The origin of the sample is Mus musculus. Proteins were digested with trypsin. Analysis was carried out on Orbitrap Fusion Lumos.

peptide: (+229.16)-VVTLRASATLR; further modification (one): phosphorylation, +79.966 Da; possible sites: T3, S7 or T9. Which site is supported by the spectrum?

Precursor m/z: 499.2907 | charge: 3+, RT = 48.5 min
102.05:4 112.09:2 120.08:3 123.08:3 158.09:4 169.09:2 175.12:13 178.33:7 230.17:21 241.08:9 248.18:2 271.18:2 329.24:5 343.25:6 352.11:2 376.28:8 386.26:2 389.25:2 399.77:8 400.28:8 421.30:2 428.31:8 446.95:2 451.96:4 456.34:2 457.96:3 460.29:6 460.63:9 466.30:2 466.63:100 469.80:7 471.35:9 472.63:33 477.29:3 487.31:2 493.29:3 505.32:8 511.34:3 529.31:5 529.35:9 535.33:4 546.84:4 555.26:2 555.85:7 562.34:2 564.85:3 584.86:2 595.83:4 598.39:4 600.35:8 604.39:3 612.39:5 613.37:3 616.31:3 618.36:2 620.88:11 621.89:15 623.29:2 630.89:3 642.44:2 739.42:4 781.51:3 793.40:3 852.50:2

Position of the modification: S7. Written out: (+229.16)-VVTLRAS(+79.97)ATLR. There is a fit between y3 at 389.25 and y4 at 460.29 and S7, and none between y3 at 389.25 and y4 at 460.29 and T9. Supporting ion data: b5^2+ at 399.77, b3 at 529.35 and b4 at 642.44. Fit: S7, not T3.

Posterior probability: 99%
Ions assigned: 466.63 (parent-H3PO4^3+) | 230.17 (tag ion) | 175.12 (y1) | 529.35 (b3) | 428.31 (b2) | 505.32 (b8-H3PO4^2+) | 399.77 (b5^2+) | 600.35 (y6-H3PO4) | 555.85 (b9-H3PO4^2+) | 469.80 (b7-H3PO4^2+) | 460.29 (y4) | 529.31 (y5-H3PO4) | 329.24 (b1) | 612.39 (b10-H3PO4^2+) | 535.33 (y10-H3PO4^2+) | 595.83 (b9-H2O^2+) | 158.09 (y1-NH3) | 493.29 (parent-H2O^3+) | 511.34 (b3-H2O) | 781.51 (b5-NH3) | 642.44 (b4) | 112.09 (immonium R-NH3) | 389.25 (y3) | 271.18 (y2-NH3)